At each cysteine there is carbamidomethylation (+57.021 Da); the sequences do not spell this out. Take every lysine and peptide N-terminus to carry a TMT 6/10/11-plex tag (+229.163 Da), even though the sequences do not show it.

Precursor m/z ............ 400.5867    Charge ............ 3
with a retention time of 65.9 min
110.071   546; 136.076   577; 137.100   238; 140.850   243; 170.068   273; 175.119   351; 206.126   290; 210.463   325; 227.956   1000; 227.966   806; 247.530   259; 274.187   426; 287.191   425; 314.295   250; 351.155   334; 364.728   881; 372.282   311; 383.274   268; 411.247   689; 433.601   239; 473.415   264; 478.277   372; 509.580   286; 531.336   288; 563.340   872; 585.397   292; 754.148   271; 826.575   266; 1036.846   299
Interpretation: GLYLLHVR
Confidence: highly likely, 95%
Error: -0.5 ppm
Matched intensity: 38%
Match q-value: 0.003
Source protein: Nuclear pore complex protein Nup154 (Nup154, Q9V463)
Protein positions: 391-398
Measured neutral mass: 1198.738 Da
Ion assignments:
imm H: 110.071
imm Y: 136.076
y1: 175.119
y3 2+: 206.126
y2: 274.187
b1: 287.191
a2: 372.282
y3: 411.247
b3: 563.340

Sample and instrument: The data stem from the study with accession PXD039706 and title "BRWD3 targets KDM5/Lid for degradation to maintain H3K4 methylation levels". The sample is from Drosophila melanogaster. Conditions of this sample: material: embryos; time: 18-24 h after egg laying; extract: anti-HA immunoprecipitation; mixed conditions: BRWD3-HA IP and Oregon-R control IP, 3 replicates each. Proteins were proteolysed with trypsin. Instrument and fragmentation method: Orbitrap Fusion, HCD.